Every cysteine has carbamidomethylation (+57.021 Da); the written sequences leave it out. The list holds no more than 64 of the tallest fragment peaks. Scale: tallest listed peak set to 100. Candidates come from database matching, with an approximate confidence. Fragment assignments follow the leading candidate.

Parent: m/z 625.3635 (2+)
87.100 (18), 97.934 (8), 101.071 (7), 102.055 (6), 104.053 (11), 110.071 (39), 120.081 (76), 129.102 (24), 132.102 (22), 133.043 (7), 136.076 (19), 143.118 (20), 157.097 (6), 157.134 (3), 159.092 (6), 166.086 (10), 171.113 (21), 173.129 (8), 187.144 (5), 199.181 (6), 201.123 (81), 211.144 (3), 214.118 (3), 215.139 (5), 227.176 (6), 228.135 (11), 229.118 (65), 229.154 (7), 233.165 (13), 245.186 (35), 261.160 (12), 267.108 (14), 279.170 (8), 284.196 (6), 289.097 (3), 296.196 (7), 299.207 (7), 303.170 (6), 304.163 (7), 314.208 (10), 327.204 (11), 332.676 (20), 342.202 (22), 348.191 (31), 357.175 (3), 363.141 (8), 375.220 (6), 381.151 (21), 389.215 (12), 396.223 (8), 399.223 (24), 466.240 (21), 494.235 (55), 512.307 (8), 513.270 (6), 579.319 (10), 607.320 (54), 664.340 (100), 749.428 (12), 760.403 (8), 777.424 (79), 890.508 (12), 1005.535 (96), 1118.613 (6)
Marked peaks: 132.10 [y(1)], 245.19 [y(2)], 267.11 [b(2)], 381.15 [b(3)], 494.24 [b(4)], 607.32 [b(5)], 304.16 [b(5)^2], 664.34 [b(6)], 332.68 [b(6)^2], 777.42 [b(7)], 389.22 [b(7)^2], 890.51 [b(8)], 1005.54 [b(9)], 1118.61 [b(10)], 227.18 [y(2)-H2O], 342.20 [y(3)-H2O], 363.14 [b(3)-H2O], 760.40 [b(7)-NH3], 466.24 [a(4)], 749.43 [a(7)], 143.12 [int IG-CO], 171.11 [int IG], 201.12 [int LD-CO], 228.14 [int NI], 229.12 [int LD], 284.20 [int IIG], 357.18 [int ENI], 399.22 [int GILD], 102.06 [E immonium], 110.07 [H immonium]
Peptide candidates:
#1 HENIIGILDII (99%)
PTMs: none; Share of listed intensity explained: 70%; Organism: Nematostella vectensis; Measured neutral mass: 1248.712 Da; Order taken from the database: H1-E2

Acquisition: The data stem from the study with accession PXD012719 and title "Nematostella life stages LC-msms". Sample organism: Nematostella vectensis. Digested with trypsin. Mass spectrometer: Q Exactive. Fragmentation method: HCD.